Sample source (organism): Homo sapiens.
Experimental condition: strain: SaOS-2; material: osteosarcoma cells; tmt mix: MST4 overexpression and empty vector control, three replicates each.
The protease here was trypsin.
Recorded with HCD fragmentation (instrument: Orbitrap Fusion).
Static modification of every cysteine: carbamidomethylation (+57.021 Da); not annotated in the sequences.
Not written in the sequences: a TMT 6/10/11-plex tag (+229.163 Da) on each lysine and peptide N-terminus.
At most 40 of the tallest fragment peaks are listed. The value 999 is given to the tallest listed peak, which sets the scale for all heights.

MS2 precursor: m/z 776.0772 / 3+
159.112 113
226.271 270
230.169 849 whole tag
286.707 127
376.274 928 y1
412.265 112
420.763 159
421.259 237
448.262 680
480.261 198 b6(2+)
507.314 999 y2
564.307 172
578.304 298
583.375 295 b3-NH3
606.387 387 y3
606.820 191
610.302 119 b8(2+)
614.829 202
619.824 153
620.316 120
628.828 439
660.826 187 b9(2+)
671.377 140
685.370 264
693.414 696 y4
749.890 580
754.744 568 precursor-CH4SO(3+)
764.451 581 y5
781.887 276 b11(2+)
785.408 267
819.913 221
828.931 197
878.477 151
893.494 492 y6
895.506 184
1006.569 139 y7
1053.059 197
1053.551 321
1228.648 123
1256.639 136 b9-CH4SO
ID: TIRPM[Oxidation]DMETIEASVMK
Confidence in the match: fairly confident
Elemental formula: C93[13C]8H174N22[15N]2O31S3
Mass error: -2.2 ppm
Share of listed intensity explained: 54%
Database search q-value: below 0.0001
Protein's organism: Homo sapiens